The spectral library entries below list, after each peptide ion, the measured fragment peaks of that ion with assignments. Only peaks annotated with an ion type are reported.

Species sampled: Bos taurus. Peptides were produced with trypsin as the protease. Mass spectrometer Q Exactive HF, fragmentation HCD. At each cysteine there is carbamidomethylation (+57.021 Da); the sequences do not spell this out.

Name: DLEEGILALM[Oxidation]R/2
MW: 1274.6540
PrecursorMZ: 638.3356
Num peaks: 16
175.12 8 y1
201.12 100 a2
229.12 35 b2
284.20 8 internal-GIL
316.11 8 internal-EEG
358.16 16 b3
435.24 8 y3
442.28 10 y4-CH4SO
506.28 23 y4
544.22 7 b5
555.36 25 y5-CH4SO
619.36 35 y5
725.47 23 y7-CH4SO
789.47 23 y7
854.51 13 y8-CH4SO
918.50 17 y8
Assignment confidence: 99%

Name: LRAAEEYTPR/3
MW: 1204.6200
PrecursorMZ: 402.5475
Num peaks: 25
158.09 10 y1-NH3
173.09 12 internal-AE-CO
175.12 76 y1
183.08 17 internal-AE-H2O
199.11 13 internal-TP
201.09 8 internal-AE
253.17 11 b2-NH3
254.16 11 y2-H2O
255.14 24 y2-NH3
270.19 10 b2
272.17 100 y2
313.23 5 a3
341.23 10 b3
373.22 43 y3
384.27 12 a4
412.27 35 b4
513.32 14 a5
518.27 12 y4-H2O
536.28 41 y4
541.31 46 b5
647.31 10 y5-H2O
652.34 7 b6-H2O
665.32 14 y5
670.35 43 b6
833.42 6 b7
Assignment confidence: 99%